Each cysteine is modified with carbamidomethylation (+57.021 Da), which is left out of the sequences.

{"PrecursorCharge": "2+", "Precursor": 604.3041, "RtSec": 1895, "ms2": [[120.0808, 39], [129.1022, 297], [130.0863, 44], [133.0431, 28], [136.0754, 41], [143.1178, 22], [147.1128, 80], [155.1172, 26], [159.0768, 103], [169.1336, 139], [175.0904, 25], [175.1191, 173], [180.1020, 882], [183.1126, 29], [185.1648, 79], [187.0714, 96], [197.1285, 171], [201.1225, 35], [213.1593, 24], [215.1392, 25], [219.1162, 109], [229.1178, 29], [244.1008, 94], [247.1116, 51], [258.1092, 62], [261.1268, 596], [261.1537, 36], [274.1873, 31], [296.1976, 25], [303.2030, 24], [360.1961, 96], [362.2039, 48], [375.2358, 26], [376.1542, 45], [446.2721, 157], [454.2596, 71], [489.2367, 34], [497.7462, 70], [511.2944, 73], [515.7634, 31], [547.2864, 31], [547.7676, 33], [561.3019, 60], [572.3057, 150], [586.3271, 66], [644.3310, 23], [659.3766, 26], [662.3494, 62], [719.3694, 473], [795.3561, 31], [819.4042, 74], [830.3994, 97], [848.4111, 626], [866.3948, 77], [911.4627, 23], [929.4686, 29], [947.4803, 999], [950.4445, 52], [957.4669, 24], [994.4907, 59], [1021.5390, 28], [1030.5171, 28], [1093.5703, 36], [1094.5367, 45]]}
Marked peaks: 175.1191 is y1 +R | 274.1873 is y2 +V | 375.2358 is y3 +T | 446.2721 is y4 +A | 561.3019 is y5 +D | 662.3494 is y6 +T | 719.3694 is y7 +G | 848.4111 is y8 +E | 947.4803 is y9 +V | 261.1268 is b2 +LM[+15.9949] | 360.1961 is b3 +V | 489.2367 is b4 +E | 644.3310 is y6-18 | 830.3994 is y8-18 | 929.4686 is y9-18 | 1030.5171 is y10-64 | 197.1285 is b2-64 | 296.1976 is b3-64 | 572.3057 is p-64^2 | 159.0768 is internal GT | 183.1126 is internal TV-18 | 187.0714 is internal EG | 201.1225 is internal TV | 219.1162 is internal M[+15.9949]V-28 | 229.1178 is internal VE | 247.1116 is internal M[+15.9949]V | 376.1542 is internal M[+15.9949]VE
Top candidate: LM[+15.9949]VEGTDATVR [confident]
Mods: oxidation on M2
Chemical formula: C49H86N14O19S
Monoisotopic mass: 1206.5914 Da
Mass error: +1.8 ppm
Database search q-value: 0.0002
Neutral mass: 1206.594 Da
Order not shown by the fragments: L1-M2

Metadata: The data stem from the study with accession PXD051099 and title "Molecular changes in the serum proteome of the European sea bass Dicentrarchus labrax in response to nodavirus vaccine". Sample organism: Dicentrarchus labrax. Experimental condition: material: blood serum. Proteins were subjected to digestion with trypsin. These spectra were measured on Orbitrap Exploris 480.